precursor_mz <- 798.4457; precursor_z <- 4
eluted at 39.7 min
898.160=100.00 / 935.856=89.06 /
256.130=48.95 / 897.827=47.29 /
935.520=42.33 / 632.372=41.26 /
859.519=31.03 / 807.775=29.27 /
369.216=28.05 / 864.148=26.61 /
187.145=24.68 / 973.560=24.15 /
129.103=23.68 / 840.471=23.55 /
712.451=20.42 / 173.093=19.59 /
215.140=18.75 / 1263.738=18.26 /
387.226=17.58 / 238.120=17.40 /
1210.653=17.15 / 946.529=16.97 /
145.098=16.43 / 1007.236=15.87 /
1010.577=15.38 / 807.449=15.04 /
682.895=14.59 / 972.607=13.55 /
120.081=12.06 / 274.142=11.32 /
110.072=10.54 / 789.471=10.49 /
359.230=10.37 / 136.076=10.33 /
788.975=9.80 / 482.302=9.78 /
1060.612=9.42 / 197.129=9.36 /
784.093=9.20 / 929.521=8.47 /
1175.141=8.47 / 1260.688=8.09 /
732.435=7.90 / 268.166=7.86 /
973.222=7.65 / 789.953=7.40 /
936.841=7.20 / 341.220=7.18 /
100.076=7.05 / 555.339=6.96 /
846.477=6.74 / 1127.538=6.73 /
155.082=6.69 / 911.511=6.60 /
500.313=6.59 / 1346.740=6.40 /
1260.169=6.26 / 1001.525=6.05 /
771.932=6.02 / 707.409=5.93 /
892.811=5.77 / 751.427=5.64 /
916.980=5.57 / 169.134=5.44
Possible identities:
- ATTILTAVADDVKAEDIVTPGHIFPLRAQK (99%)
Chemical formula: C143H236N38O44
Calculated mass: 3189.7398 Da
Cleavages seen: 19 of 29
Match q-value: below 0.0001
Precursor neutral mass: 3189.754 Da
Order taken from the database: A1-T2, D10-V12, A14-E15, P20-G21, P25-K30
Fragment ions:
110.072,immonium H
120.081,immonium F
129.103,y1-18
145.098,a2
155.082,b2-18
173.093,b2
187.145,int(TI-28)
197.129,int(TI-18)
215.140,int(TI)
256.130,b3-18
274.142,b3
359.230,a4
369.216,b4-18
387.226,b4
482.302,b5-18
500.313,b5
555.339,y9^2+
632.372,y11^2+
682.895,y12^2+
712.451,y6
732.435,y13^2+
788.975,y14^2+
789.471,y14^2+ isotope
807.449,y22^3+
840.471,y23^3+
846.477,y15^2+
859.519,y7
864.148,y24^3+
897.827,y25^3+
898.160,y25^3+ isotope
935.520,y26^3+
935.856,y26^3+ isotope
946.529,y17^2+
972.607,y8
973.222,y27^3+
973.560,y27^3+ isotope
1010.577,y18^2+
1175.141,y21^2+
1210.653,y22^2+
1263.738,y11

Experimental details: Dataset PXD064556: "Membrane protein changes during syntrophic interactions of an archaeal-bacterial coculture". Species in the dataset: Nitratidesulfovibrio vulgaris str. Hildenborough and Methanococcus maripaludis S2. Sample conditions: material: whole cells; medium: CCMA medium, anaerobic, 37 °C; time: stationary phase. For digestion, trypsin was used. MS/MS on Orbitrap Exploris 480, fragmentation by HCD.